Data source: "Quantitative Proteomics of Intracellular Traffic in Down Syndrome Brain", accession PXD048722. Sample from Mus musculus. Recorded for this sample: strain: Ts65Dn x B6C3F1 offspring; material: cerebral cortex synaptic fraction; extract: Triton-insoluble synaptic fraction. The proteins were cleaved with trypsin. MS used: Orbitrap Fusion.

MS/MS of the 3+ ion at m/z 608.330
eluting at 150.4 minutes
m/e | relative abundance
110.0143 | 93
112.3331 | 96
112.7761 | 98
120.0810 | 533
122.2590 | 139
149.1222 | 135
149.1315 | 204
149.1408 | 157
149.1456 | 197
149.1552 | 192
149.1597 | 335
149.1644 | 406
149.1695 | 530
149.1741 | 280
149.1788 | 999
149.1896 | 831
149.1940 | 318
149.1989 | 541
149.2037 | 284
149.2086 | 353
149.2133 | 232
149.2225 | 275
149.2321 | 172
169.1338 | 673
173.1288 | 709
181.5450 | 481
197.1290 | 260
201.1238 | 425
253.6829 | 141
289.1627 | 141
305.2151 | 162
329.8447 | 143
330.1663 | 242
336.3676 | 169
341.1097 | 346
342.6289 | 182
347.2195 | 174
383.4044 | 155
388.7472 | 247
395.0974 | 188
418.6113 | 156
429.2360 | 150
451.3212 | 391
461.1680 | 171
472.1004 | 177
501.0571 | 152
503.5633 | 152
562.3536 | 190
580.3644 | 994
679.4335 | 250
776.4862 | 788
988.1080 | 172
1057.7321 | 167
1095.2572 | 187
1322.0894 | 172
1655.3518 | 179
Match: SIEVENDFLPVEK[TMTpro] (0.99)
Mods: a TMTpro tag on K13
Elemental formula: C76[13C]7H132N16[15N]2O27
Calculated monoisotopic mass: 1821.9685 Da
Intensity explained: 30%
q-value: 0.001
Source protein: SH3 domain-containing kinase-binding protein 1 (Sh3kbp1, Q8R550)
Residues: 274-286
Measured neutral mass: 1821.968 Da
Order not fixed by the main ion series: S1-I2, E5-L9
Annotation:
* 451.3212 = y1 +K[TMTpro]
* 580.3644 = y2 +E
* 679.4335 = y3 +V
* 776.4862 = y4 +P
* 388.7472 = y4^2
* 201.1238 = b2 +SI
* 330.1663 = b3 +E
* 429.2360 = b4 +V
* 562.3536 = y2-18
* 173.1288 = a2
* 120.0810 = F immonium
* 305.2151 = cleaved tag